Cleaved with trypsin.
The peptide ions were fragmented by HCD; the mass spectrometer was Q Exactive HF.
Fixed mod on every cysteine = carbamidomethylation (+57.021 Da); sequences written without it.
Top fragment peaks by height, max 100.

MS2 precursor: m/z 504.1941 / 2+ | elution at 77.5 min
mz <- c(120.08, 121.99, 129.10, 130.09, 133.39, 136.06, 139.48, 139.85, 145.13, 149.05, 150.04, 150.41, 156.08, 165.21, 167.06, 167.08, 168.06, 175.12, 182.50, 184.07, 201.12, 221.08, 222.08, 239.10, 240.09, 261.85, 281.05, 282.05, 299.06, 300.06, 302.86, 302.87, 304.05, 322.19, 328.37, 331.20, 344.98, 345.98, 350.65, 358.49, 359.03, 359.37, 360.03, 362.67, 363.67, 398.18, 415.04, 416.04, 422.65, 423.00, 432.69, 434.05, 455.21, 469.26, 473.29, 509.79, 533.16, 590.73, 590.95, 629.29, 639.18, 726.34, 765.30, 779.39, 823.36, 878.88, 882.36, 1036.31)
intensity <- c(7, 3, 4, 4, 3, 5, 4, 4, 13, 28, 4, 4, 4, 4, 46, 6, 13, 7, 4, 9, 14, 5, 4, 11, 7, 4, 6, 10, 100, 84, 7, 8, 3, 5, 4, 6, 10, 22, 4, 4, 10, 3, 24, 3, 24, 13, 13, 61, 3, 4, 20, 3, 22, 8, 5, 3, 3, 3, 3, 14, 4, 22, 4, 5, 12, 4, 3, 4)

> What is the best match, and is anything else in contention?
NS(ph)PCFFR 99%

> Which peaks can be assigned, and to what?
120.08 imm(F), 175.12 y1, 184.07 b2-H3PO4, 282.05 b2, 322.19 y2, 363.67 y5(2+), 398.18 y6-H3PO4(2+), 455.21 precursor-H3PO4(2+), 469.26 y3, 629.29 y4, 726.34 y5